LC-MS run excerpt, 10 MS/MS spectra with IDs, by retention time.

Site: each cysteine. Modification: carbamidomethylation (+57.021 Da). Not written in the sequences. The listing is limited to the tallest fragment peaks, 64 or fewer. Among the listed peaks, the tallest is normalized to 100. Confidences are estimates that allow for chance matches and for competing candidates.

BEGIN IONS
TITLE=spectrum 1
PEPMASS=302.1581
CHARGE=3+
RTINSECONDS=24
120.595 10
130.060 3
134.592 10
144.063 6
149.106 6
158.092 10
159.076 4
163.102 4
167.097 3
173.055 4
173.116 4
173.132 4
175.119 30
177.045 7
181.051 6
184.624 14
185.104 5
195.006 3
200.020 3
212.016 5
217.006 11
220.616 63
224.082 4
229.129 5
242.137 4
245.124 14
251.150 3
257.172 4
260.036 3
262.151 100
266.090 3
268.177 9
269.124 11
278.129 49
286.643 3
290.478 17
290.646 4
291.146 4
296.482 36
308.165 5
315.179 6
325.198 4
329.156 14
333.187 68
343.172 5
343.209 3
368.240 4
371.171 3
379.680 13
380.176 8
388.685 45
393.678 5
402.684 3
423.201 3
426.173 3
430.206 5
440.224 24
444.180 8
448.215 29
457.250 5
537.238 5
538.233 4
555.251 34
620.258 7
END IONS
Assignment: KRGDDASR (99%)
Mods: none
Molecular formula: C34H61N15O14
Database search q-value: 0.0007
Fragment annotation: 134.592 = b2-NH3++; 158.092 = y1-NH3+; 159.076 = int. AS; 163.102 = b3-NH3++; 167.097 = y3++; 173.055 = int. GD; 175.119 = y1+; 220.616 = b4-NH3++; 229.129 = b4++; 245.124 = y2-NH3+; 262.151 = y2+; 268.177 = b2-NH3+; 278.129 = b5-NH3++; 286.643 = b5++; 296.482 = parent-NH3+++; 315.179 = y3-H2O+; 325.198 = b3-NH3+; 329.156 = int. RGD; 333.187 = y3+; 379.680 = y7-H2O++; 380.176 = y7-NH3++; 388.685 = y7++; 430.206 = y4-H2O+; 440.224 = b4-NH3+; 444.180 = int. RGDD; 448.215 = y4+; 457.250 = b4+; 555.251 = b5-NH3+; 620.258 = y6+

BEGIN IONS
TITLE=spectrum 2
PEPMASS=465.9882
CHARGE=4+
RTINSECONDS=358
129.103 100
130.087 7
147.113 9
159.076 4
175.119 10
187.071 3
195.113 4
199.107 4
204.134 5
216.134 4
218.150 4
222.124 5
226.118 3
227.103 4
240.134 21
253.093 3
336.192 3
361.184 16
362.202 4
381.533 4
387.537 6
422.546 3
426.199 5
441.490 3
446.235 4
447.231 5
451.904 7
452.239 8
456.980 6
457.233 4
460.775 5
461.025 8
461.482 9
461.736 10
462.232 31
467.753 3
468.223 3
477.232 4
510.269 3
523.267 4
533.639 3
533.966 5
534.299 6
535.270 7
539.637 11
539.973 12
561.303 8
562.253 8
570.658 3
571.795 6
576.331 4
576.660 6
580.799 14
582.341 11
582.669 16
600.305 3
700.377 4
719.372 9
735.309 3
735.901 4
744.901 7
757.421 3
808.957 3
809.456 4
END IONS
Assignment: EKGEEKPESKGTVTGER (99%)
Mods: none
Molecular formula: C76H129N23O31
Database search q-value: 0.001
Fragment annotation: 175.119 = y1+; 240.134 = b2-H2O+; 361.184 = y3+; 381.533 = b10+++; 387.537 = y11+++; 426.199 = b4-H2O+; 461.482 = parent-H2O++++; 461.736 = parent-NH3++++; 462.232 = y4+; 467.753 = y9++; 523.267 = y10-H2O++; 535.270 = y15+++; 561.303 = y5+; 571.795 = b10++; 580.799 = y11++; 600.305 = b11++; 719.372 = y7+

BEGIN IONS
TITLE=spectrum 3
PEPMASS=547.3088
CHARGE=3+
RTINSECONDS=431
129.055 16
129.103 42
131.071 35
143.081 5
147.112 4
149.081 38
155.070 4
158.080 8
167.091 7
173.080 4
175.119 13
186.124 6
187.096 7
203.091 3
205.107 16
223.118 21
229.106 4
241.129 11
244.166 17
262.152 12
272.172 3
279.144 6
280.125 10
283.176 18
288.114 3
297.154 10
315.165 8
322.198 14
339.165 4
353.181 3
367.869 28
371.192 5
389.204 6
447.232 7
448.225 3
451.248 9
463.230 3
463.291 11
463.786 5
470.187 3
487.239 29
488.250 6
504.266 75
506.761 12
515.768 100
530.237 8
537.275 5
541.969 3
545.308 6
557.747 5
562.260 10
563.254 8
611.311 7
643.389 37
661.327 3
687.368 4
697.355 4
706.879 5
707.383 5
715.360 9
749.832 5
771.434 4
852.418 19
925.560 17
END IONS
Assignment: KVADDSVPGKPGSVKR (90%)
Mods: none
Molecular formula: C70H122N22O23
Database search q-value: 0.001
Fragment annotation: 175.119 = y1+; 322.198 = y6++; 611.311 = b13-NH3++; 643.389 = y6+; 687.368 = a7+; 697.355 = b7-H2O+; 706.879 = y14++; 707.383 = y14++ isotope; 715.360 = b7+; 852.418 = b9-NH3+; 925.560 = y9+

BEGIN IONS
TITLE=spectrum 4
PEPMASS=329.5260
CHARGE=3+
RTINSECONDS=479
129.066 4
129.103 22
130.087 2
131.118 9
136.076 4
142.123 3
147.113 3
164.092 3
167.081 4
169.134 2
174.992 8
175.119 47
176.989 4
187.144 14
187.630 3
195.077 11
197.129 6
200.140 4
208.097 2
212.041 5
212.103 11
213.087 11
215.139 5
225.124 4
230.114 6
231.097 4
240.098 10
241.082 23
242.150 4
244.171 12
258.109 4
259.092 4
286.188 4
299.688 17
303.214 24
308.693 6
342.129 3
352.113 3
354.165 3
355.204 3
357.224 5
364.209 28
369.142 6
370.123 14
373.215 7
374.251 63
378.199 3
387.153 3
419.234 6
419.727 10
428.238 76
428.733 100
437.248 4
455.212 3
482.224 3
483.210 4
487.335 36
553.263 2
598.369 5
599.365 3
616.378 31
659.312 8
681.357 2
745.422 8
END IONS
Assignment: IQEELAKR (99%)
Mods: none
Molecular formula: C42H75N13O14
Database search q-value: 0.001
Fragment annotation: 175.119 = y1+; 187.630 = y3++; 200.140 = int. AK; 225.124 = b2-NH3+; 230.114 = int. QE-CO; 231.097 = int. EE-CO; 240.098 = int. QE-H2O; 241.082 = int. EE-H2O; 242.150 = b2+; 244.171 = y4++; 258.109 = int. QE; 259.092 = int. EE; 286.188 = y2-NH3+; 299.688 = y5-H2O++; 303.214 = y2+; 308.693 = y5++; 354.165 = b3-NH3+; 357.224 = y3-NH3+; 364.209 = y6-H2O++; 369.142 = int. QEE-H2O; 373.215 = y6++; 374.251 = y3+; 387.153 = int. QEE; 428.238 = y7-H2O++; 428.733 = y7-NH3++; 437.248 = y7++; 482.224 = b4-H2O+; 483.210 = b4-NH3+; 487.335 = y4+; 598.369 = y5-H2O+; 616.378 = y5+; 745.422 = y6+

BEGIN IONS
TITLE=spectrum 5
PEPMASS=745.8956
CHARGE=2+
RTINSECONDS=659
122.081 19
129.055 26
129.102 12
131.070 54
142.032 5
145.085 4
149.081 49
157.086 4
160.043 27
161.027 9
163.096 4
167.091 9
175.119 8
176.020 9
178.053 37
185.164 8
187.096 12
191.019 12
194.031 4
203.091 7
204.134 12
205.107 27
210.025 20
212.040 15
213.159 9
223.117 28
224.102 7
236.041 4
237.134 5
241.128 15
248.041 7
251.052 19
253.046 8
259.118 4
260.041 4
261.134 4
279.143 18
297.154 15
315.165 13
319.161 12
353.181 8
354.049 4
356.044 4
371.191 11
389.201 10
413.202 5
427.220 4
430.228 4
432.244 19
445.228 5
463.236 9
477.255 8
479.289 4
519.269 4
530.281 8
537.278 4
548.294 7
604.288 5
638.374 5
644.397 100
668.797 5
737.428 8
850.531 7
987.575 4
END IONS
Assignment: GNTSGSHIVNHLVR (90%)
Mods: none
Molecular formula: C62H103N23O20
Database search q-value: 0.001
Fragment annotation: 175.119 = y1+; 427.220 = b9++; 638.374 = y5+; 737.428 = y6+; 850.531 = y7+; 987.575 = y8+

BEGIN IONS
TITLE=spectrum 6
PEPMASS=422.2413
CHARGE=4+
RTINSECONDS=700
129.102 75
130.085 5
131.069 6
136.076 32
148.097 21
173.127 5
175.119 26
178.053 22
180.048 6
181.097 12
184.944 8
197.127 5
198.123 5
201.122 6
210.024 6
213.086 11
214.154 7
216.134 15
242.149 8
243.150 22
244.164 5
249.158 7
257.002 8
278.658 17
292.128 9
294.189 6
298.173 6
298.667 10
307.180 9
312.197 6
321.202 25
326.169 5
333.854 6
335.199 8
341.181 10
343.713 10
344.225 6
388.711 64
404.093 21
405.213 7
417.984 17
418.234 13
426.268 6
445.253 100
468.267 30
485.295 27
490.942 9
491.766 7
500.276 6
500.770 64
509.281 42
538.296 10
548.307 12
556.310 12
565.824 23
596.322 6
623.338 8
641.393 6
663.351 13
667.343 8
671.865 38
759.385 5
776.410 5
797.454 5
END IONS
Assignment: SKKPDLQIYQPGRR (99%)
Mods: none
Molecular formula: C74H124N24O21
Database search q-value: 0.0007
Fragment annotation: 130.085 = y3+++; 136.076 = immonium Y; 175.119 = y1+; 198.123 = b2-H2O+; 213.086 = int. PD; 214.154 = int. LQ-CO; 216.134 = b2+; 242.149 = int. LQ; 243.150 = y4++; 278.658 = b5++; 292.128 = int. YQ; 298.667 = y5-NH3++; 307.180 = y5++; 326.169 = int. PDL; 335.199 = b6++; 341.181 = int. KPD; 344.225 = b3+; 388.711 = y6++; 405.213 = int. QIY; 417.984 = parent-NH3++++; 418.234 = parent-NH3++++ isotope; 445.253 = y7++; 468.267 = y4-NH3+; 485.295 = y4+; 490.942 = y12+++; 500.770 = y8-NH3++; 509.281 = y8++; 538.296 = b5-H2O+; 556.310 = b5+; 565.824 = y9++; 596.322 = y5-NH3+; 623.338 = y10++; 663.351 = y11-NH3++; 671.865 = y11++; 759.385 = y6-NH3+; 776.410 = y6+; 797.454 = b7+

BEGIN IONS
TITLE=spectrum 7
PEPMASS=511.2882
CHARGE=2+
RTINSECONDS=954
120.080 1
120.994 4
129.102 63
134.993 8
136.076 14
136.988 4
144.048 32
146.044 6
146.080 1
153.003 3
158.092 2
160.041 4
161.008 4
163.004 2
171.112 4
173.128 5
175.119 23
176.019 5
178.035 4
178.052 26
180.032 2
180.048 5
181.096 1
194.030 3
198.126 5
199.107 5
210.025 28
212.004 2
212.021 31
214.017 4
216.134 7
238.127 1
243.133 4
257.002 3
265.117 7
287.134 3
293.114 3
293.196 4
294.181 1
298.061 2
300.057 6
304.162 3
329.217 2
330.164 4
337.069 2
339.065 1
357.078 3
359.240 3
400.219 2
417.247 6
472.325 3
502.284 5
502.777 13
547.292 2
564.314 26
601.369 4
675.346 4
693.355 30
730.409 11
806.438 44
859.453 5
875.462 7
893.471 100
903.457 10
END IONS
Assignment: KSIEFLER (99%)
Mods: none
Molecular formula: C46H76N12O14
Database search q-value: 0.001
Fragment annotation: 120.080 = immonium F; 158.092 = y1-NH3+; 175.119 = y1+; 198.126 = b2-H2O+; 199.107 = b2-NH3+; 216.134 = b2+; 243.133 = int. IE; 287.134 = y2-NH3+; 304.162 = y2+; 329.217 = b3+; 330.164 = int. SIE; 400.219 = y3-NH3+; 417.247 = y3+; 502.284 = parent-H2O++; 502.777 = parent-NH3++; 547.292 = y4-NH3+; 564.314 = y4+; 675.346 = y5-H2O+; 693.355 = y5+; 806.438 = y6+; 875.462 = y7-H2O+; 893.471 = y7+

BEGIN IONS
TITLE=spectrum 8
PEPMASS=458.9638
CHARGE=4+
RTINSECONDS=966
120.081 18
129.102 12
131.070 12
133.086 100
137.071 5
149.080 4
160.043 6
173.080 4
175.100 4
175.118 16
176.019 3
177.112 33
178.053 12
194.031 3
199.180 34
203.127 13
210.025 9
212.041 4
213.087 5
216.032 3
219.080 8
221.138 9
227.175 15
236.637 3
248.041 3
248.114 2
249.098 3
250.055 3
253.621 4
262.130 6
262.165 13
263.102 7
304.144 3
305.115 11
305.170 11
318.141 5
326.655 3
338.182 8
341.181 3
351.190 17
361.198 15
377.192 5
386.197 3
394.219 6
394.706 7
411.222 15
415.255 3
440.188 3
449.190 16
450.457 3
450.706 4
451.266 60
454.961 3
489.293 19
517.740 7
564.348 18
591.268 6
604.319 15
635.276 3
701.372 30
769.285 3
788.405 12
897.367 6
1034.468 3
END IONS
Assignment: KQHEEFDMSPDKWR (99%)
Mods: none
Molecular formula: C80H117N23O25S
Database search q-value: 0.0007
Fragment annotation: 120.081 = b2-H2O++; 175.118 = y1+; 236.637 = y3-NH3++; 253.621 = b4-NH3++; 318.141 = b5-NH3++; 326.655 = b5++; 341.181 = int. PDK; 351.190 = y5++; 361.198 = y2+; 377.192 = b3-NH3+; 394.219 = b3+; 394.706 = y6++; 449.190 = b7-NH3++; 489.293 = y3+; 517.740 = y8++; 591.268 = y9++; 604.319 = y4+; 635.276 = b5-NH3+; 701.372 = y5+; 788.405 = y6+; 897.367 = b7-NH3+; 1034.468 = y8+

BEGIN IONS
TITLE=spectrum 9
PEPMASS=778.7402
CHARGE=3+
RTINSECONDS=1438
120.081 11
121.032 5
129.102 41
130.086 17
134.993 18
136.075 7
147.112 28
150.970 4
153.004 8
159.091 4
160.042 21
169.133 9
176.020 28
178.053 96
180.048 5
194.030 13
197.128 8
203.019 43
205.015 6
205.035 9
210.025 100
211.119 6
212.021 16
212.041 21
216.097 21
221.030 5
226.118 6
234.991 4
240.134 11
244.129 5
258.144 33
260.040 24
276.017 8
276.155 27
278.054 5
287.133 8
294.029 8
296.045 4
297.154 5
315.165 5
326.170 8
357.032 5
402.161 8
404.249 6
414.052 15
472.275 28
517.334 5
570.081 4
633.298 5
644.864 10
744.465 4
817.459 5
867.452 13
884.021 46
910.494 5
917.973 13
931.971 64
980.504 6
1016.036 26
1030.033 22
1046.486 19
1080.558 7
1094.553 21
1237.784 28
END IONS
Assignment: ARFEELNADLFRGTLEPVEK (90%)
Mods: none
Molecular formula: C104H164N28O33
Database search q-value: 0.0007
Fragment annotation: 120.081 = immonium F; 129.102 = y1-H2O+; 130.086 = y1-NH3+; 147.112 = y1+; 211.119 = b2-NH3+; 258.144 = y2-H2O+; 276.155 = y2+; 326.170 = int. EPV; 472.275 = y4+; 633.298 = b5+; 644.864 = y11++; 867.452 = b15++; 931.971 = b16++; 980.504 = b17++; 1030.033 = b18++; 1046.486 = b9+; 1094.553 = b19++

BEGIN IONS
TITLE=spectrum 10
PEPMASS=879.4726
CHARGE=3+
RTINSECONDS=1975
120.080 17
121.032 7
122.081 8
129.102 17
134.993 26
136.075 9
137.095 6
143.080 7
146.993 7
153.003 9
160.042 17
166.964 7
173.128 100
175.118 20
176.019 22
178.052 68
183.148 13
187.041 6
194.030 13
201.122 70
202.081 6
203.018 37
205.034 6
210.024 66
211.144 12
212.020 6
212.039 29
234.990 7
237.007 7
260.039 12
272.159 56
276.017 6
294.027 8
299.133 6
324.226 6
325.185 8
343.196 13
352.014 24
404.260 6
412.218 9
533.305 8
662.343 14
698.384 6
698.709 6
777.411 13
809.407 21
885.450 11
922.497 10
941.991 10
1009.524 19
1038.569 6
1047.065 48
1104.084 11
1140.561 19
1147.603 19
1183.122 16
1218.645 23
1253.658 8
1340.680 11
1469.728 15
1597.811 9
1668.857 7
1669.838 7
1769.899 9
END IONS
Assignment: SLAASNPILTAKESLMSLFEETKR (99%)
Mods: none
Molecular formula: C115H194N30O38S
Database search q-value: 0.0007
Fragment annotation: 120.080 = immonium F; 143.080 = int. AA; 173.128 = a2+; 175.118 = y1+; 183.148 = int. PI-CO; 201.122 = b2+; 202.081 = int. SN; 211.144 = int. PI; 272.159 = b3+; 299.133 = int. SNP; 324.226 = int. PIL; 325.185 = b4-H2O+; 343.196 = b4+; 404.260 = y3+; 412.218 = b5-H2O+; 533.305 = y4+; 662.343 = y5+; 809.407 = y6+; 885.450 = y15++; 922.497 = y7+; 941.991 = y16++; 1009.524 = y8+; 1047.065 = y18++; 1104.084 = y19++; 1140.561 = y9+; 1147.603 = y20++; 1183.122 = y21++; 1218.645 = y22++; 1253.658 = y10+; 1340.680 = y11+; 1469.728 = y12+; 1597.811 = y13+; 1668.857 = y14+; 1769.899 = y15+

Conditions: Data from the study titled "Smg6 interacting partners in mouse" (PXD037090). Origin (species): Mus musculus. The study asks how the NMD endonuclease SMG6 acts in male germ cells and whether it links to the chromatoid body and the piRNA pathway. Testis lysates from adult mice were immunoprecipitated with anti-SMG6, anti-SMG7 or rabbit IgG control, and the bound proteins were identified by mass spectrometry. Sample conditions: material: testis lysate; treatment: immunoprecipitation with anti-SMG6. Enzyme used for proteolysis: trypsin. The peptide ions were fragmented by HCD; the mass spectrometer was LTQ Orbitrap Elite.